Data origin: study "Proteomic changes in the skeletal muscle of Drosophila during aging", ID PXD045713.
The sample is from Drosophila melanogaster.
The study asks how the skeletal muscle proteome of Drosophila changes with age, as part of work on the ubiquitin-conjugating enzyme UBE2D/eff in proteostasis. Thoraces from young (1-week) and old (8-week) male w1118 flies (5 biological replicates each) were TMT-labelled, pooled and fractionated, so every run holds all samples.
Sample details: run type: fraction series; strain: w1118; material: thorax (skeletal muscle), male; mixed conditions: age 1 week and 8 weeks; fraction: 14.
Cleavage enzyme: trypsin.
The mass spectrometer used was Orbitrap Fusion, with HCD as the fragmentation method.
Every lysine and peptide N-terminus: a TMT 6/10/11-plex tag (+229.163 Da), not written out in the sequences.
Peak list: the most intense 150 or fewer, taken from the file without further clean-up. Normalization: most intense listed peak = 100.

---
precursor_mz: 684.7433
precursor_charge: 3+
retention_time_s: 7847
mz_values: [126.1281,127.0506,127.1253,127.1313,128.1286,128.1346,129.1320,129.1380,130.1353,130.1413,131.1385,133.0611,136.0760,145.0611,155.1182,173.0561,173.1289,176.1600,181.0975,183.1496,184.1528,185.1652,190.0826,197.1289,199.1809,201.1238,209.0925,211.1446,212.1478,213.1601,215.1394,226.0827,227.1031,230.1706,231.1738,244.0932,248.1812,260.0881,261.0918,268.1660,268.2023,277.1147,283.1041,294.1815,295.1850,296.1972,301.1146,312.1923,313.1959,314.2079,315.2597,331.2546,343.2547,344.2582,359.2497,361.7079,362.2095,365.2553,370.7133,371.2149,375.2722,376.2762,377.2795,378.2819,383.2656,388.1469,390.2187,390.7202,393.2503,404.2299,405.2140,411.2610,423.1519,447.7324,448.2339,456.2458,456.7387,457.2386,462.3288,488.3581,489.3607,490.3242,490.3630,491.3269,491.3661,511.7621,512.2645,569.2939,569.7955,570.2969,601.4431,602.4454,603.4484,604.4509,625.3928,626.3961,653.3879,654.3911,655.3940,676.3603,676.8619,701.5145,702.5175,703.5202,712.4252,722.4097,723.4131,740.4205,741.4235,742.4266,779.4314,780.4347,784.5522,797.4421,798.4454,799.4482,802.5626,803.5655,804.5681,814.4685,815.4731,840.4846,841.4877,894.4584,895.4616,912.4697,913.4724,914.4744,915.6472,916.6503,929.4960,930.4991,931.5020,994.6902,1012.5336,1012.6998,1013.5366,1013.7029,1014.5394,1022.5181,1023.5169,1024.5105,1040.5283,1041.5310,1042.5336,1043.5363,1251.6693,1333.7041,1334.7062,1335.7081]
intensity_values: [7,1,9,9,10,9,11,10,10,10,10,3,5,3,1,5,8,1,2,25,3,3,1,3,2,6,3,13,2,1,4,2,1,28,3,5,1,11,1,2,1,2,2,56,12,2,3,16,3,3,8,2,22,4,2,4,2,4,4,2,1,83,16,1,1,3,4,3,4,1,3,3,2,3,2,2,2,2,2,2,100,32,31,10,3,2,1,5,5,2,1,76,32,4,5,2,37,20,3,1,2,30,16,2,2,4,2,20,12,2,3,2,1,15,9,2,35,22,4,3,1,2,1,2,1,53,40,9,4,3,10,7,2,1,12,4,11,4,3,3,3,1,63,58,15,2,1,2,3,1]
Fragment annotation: y1 +K at 376.2762 | y2 +L at 489.3607 | y3 +I at 602.4454 | y4 +V at 701.5145 | y5 +T at 802.5626 | y6 +L at 915.6472 | y7 +P at 1012.6998 | b1 +I at 343.2547 | b2 +F at 490.3242 | b3 +Y at 653.3879 | b4 +S at 740.4205 | b5 +G at 797.4421 | b6 +D at 912.4697 | b7 +Q at 1040.5283 | y1-NH3 at 359.2497 | y5-H2O at 784.5522 | y7-H2O at 994.6902 | b4-H2O at 722.4097 | b5-H2O at 779.4314 | b6-H2O at 894.4584 | b7-H2O at 1022.5181 | b10-H2O at 1333.7041 | a1 at 315.2597 | a2 at 462.3288 | a3 at 625.3928 | a4 at 712.4252 | a7 at 1012.5336 | internal-SG-H2O at 127.0506 | internal-SG at 145.0611 | internal-GD at 173.0561 | internal-TV-CO at 173.1289 | internal-PL-CO at 183.1496 | internal-VI-CO at 185.1652 | internal-LT-H2O at 197.1289 | internal-TV at 201.1238 | internal-PL at 211.1446 | internal-VI at 213.1601 | internal-LT at 215.1394 | internal-DQ at 244.0932 | internal-SGD at 260.0881 | internal-PLT-H2O at 294.1815 | internal-LTV-H2O at 296.1972 | internal-GDQ at 301.1146 | internal-PLT at 312.1923 | internal-LTV at 314.2079 | internal-SGDQ at 388.1469 | internal-PLTV at 411.2610 | internal-YSGD at 423.1519 | Imm-Y at 136.0760 | whole tag at 230.1706 | reporter ion at 126.1281 | reporter ion at 127.1253 | reporter ion at 127.1313 | reporter ion at 128.1286 | reporter ion at 128.1346 | reporter ion at 129.1320 | reporter ion at 129.1380 | reporter ion at 130.1353 | reporter ion at 130.1413 | reporter ion at 131.1385 | internal-PL-CO isotope at 184.1528 | internal-PL isotope at 212.1478 | whole tag isotope at 231.1738 | internal-SGD isotope at 261.0918 | internal-PLT-H2O isotope at 295.1850 | internal-PLT isotope at 313.1959 | b1 isotope at 344.2582 | y1 isotope at 377.2795 | y1 2nd isotope at 378.2819 | y2 isotope at 490.3630 | b2 isotope at 491.3269 | y2 2nd isotope at 491.3661 | y3 isotope at 603.4484 | y3 2nd isotope at 604.4509 | a3 isotope at 626.3961 | b3 isotope at 654.3911 | b3 2nd isotope at 655.3940 | y4 isotope at 702.5175 | y4 2nd isotope at 703.5202 | b4-H2O isotope at 723.4131 | b4 isotope at 741.4235 | b4 2nd isotope at 742.4266 | b5-H2O isotope at 780.4347 | b5 isotope at 798.4454 | b5 2nd isotope at 799.4482 | y5 isotope at 803.5655 | y5 2nd isotope at 804.5681 | b6-H2O isotope at 895.4616 | b6 isotope at 913.4724 | b6 2nd isotope at 914.4744 | y6 isotope at 916.6503 | a7 isotope at 1013.5366 | y7 isotope at 1013.7029 | a7 2nd isotope at 1014.5394 | b7-H2O isotope at 1023.5169 | b7 isotope at 1041.5310 | b7 2nd isotope at 1042.5336 | b7 3rd isotope at 1043.5363
Best candidate: IFYSGDQPLTVILK
Confidence: near certain, 99%
Calculated monoisotopic mass: 2051.2073 Da; Matched intensity: 91%; Cleavages seen: 13 of 13; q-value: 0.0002; Protein's organism: Drosophila melanogaster; Observed mass: 2051.208 Da; Residues the ladder does not order: none